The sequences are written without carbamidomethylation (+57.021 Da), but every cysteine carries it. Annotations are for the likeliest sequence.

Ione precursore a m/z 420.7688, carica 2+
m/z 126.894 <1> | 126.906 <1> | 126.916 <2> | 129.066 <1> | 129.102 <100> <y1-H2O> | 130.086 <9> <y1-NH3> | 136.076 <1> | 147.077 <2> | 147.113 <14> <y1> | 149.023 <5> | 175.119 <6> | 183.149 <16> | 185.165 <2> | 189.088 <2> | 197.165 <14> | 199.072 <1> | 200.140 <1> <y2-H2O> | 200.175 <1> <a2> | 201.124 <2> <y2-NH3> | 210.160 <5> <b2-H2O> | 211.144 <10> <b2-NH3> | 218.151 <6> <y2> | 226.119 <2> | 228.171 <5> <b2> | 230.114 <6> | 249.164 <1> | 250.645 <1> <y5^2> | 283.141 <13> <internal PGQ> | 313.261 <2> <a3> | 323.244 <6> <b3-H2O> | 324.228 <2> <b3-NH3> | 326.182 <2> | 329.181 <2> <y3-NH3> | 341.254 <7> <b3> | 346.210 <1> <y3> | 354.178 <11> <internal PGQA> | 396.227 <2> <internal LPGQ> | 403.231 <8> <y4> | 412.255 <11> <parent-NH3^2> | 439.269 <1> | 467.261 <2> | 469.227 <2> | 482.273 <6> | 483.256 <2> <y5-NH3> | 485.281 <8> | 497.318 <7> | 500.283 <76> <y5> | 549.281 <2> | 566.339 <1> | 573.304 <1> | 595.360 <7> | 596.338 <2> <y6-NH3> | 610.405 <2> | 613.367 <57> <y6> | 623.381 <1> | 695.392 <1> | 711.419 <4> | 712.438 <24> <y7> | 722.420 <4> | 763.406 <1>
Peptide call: KVLPGQAK [confident]
Mods: none
Calculated monoisotopic mass: 839.5229 Da
Precursor error: +0.2 ppm
Bonds covered: 7 of 7
Order taken from the database: none

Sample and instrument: enzyme=trypsin. MS/MS fragmentation: HCD.